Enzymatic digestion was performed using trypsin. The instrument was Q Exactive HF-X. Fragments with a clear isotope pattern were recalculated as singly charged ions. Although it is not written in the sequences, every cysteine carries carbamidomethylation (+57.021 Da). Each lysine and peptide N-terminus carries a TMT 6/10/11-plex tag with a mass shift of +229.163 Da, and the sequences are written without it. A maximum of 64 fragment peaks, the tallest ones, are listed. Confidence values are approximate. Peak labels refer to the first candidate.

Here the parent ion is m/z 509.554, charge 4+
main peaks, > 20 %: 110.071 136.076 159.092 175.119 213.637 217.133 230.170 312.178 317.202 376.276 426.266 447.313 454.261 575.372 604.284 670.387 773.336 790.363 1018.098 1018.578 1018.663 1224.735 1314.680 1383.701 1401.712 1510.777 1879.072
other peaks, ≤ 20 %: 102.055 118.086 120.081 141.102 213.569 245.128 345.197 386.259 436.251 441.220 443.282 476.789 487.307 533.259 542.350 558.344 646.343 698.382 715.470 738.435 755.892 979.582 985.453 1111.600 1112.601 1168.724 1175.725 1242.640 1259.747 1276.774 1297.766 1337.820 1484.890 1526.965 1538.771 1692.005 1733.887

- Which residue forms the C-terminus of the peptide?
  Residue: lysine (K).

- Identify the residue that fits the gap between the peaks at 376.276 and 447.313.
  Observed 71.037, residue mass 71.037, matched to alanine (A).

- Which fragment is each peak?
  y1 = 376.276 | y2 = 447.313 | y3 = 575.372 | y4 = 738.435 | y6 = 1224.735 | y7 = 1337.820 | y8 = 1484.890 | b1 = 317.202 | b2 = 454.261 | b4 = 698.382 | b6 = 1168.724 | b7 = 1297.766 | y3-NH3 = 558.344 | b2-H2O = 436.251 | a2 = 426.266 | a4 = 670.387 | p²⁺ = 1018.098 | internal PFIK = 715.470 | immonium E = 102.055 | immonium H = 110.071 | immonium F = 120.081 | immonium Y = 136.076 | cleaved tag = 230.170

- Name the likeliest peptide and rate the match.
  SHPFIKEYQAK
ID confidence: 0.99

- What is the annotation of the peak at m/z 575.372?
  The ion at m/z 575.372 is y3, corresponding to the last 3 residues (QAK), charge 1+.

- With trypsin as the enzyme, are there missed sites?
  1 missed: after K6.

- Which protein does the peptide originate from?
  Coatomer subunit epsilon (COPE, O14579), residues 283 to 293.

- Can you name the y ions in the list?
  y1, y2, y3, y4, y6, y7 and y8.